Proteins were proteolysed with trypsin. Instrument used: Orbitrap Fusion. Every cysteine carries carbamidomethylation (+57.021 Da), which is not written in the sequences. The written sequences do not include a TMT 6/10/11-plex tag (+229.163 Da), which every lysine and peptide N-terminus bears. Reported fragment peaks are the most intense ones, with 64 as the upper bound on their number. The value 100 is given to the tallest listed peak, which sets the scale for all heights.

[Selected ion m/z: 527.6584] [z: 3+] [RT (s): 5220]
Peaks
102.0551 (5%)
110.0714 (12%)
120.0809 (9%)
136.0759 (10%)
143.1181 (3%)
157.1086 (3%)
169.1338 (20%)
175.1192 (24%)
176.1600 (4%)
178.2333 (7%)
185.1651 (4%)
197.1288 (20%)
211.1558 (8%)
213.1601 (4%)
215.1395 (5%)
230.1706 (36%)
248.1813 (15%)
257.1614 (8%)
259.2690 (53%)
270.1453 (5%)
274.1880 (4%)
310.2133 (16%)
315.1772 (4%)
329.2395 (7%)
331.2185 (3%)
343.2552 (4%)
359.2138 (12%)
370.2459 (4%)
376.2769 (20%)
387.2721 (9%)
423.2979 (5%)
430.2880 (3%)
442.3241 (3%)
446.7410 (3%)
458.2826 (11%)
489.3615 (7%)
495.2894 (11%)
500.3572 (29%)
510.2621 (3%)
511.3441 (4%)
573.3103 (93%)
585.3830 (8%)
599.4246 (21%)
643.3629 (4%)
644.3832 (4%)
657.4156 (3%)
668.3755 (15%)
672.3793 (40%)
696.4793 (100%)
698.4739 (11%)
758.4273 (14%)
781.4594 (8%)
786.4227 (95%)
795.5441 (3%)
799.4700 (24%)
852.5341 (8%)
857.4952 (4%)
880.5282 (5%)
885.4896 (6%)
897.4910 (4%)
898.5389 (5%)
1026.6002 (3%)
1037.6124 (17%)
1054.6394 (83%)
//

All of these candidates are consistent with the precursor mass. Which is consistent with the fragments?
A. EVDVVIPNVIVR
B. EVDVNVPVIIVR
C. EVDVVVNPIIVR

B
The matched b and y ions number 7 for A, 13 for B and 8 for C.

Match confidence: 99%
Assignments: 102.0551: imm E | 157.1086: y1-H2O | 169.1338: internal-VP-CO | 175.1192: y1 | 185.1651: internal-VI-CO | 197.1288: internal-VP | 213.1601: internal-VI | 230.1706: cleaved tag | 257.1614: y2-NH3 | 274.1880: y2 | 310.2133: internal-PVI | 331.2185: a1 | 359.2138: b1 | 370.2459: y3-NH3 | 387.2721: y3 | 423.2979: internal-PVII | 430.2880: a2 | 458.2826: b2 | 500.3572: y4 | 573.3103: b3 | 599.4246: y5 | 644.3832: a4 | 672.3793: b4 | 696.4793: y6 | 758.4273: a5 | 786.4227: b5 | 795.5441: y7 | 857.4952: a6 | 885.4896: b6